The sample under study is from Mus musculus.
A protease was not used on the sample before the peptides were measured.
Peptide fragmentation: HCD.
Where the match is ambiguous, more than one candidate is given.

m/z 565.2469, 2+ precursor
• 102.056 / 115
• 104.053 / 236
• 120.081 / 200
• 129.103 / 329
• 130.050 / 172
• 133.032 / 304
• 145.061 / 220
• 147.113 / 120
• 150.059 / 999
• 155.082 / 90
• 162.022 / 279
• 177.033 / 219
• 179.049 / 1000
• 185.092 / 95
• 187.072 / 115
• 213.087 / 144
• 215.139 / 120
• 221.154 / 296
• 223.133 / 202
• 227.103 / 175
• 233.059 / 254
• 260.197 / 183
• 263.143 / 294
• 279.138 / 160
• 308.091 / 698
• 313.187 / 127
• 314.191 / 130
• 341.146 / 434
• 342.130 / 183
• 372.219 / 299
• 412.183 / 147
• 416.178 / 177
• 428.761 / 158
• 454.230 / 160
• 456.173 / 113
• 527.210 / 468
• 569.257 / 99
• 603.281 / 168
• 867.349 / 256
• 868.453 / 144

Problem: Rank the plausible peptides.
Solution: DPEGQPGGELM
Match probability: 0.99

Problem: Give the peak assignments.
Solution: 102.056 = imm(E), 104.053 = imm(M), 150.059 = y(1)+, 185.092 = a(2)+, 213.087 = b(2)+, 263.143 = y(2)+, 341.146 = internal PGGE, 342.130 = b(3)+, 412.183 = internal PEGQ, 454.230 = internal PGGEL, 527.210 = b(5)+, 603.281 = y(6)+, 867.349 = b(9)+

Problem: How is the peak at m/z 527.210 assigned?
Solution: m/z 527.210 represents b(5)+, namely the first 5 residues (DPEGQ), charge 1+.

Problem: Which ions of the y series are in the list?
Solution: y1, y2 and y6.